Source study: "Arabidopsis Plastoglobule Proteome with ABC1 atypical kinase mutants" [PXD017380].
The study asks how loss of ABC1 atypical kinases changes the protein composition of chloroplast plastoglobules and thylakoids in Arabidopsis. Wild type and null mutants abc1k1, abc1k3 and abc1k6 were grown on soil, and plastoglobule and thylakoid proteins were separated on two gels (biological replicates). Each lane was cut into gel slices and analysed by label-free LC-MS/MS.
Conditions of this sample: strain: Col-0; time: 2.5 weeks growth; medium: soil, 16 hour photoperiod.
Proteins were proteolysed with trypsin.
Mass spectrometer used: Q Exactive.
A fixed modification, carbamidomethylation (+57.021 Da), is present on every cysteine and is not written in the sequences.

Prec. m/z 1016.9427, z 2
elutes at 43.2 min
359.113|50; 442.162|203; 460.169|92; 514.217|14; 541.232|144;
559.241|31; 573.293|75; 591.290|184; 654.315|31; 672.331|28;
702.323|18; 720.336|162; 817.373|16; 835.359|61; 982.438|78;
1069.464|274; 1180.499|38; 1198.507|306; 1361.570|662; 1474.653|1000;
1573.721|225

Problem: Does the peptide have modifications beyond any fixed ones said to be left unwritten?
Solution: No reportable modification.

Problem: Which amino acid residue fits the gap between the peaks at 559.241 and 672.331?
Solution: gap=113.090; residue=leucine or isoleucine (L/I); residue mass=113.084

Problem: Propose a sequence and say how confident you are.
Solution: DDQTVLYESFDEPFDGR - confident, 99%

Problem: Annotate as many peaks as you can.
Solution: y5 = 591.290; y6 +E = 720.336; y7 +D = 835.359; y8 +F = 982.438; y9 +S = 1069.464; y11 +YE = 1361.570; y12 +L = 1474.653; y13 +V = 1573.721; b4 = 460.169; b5 +V = 559.241; b6 +L = 672.331; y6-H2O = 702.323; b4-H2O = 442.162; b5-H2O = 541.232; b6-H2O = 654.315; b7-H2O = 817.373

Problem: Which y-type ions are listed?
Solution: y5, y6, y7, y8, y9, y11, y12 and y13.